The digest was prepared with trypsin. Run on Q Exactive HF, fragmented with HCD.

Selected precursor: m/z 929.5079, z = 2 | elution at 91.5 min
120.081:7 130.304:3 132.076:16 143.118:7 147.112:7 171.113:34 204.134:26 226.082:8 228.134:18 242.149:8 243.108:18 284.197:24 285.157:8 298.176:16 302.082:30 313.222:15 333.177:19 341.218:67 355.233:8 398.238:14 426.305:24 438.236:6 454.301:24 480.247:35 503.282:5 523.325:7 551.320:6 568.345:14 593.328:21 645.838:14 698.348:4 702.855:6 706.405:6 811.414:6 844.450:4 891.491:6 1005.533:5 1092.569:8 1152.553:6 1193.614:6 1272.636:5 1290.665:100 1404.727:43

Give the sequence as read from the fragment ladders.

Converting the precursor at m/z 929.5079 (2+) to neutral mass gives 1857.001 Da.

Take water plus a proton (19.018) as the start and read the y series from the C-terminus:
y1 147.112: +128.094 = K
y2 204.134: +57.022 = G
y3 333.177: +129.043 = E
y4 480.247: +147.070 = F
y5 593.328: +113.081 = L/I
y6 706.405: +113.077 = L/I
y8 891.491: +185.086 = possibly A + N, or G + Q (order not shown)
y9 1005.533: +114.042 = N
y10 1092.569: +87.036 = S
y11 1193.614: +101.045 = T
y12 1290.665: +97.051 = P
Between the last y ion and the whole peptide (MH+): 567.34 = a gap that this step does not resolve

b ladder, starting at 1.007 for a proton, read from the N-terminus:
b2 171.113: +170.106 = possibly A + V, or G + L/I (order not shown)
b3 284.197: +113.084 = L/I
b4 341.218: +57.021 = G
b5 454.301: +113.083 = L/I
b6 568.345: +114.044 = N

What the steps support is {170.106}LGLNPTSN{185.086}LLFEGK; they leave the rest open. Leu and Ile weigh the same, so both are written L.

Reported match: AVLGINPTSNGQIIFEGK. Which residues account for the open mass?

AV accounts for the 170.106 gap (calc. 170.106).
GQ accounts for the 185.086 gap (calc. 185.080).
Total: 1857.000 Da calculated, 1857.001 Da from the precursor.

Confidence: 99%
Marked peaks:
y1: 147.112
y2: 204.134
y3: 333.177
y4: 480.247
y5: 593.328
y6: 706.405
y8: 891.491
y9: 1005.533
y10: 1092.569
y11: 1193.614
y12: 1290.665
y12^2: 645.838
y13^2: 702.855
y16^2: 844.450
b2: 171.113
b3: 284.197
b4: 341.218
b5: 454.301
b6: 568.345
b6-NH3: 551.320
a2: 143.118
a4: 313.222
a5: 426.305
internal-IN: 228.134
internal-QI: 242.149
internal-GIN: 285.157
internal-QII: 355.233
internal-LGIN: 398.238
internal-IIFE: 503.282
immonium F: 120.081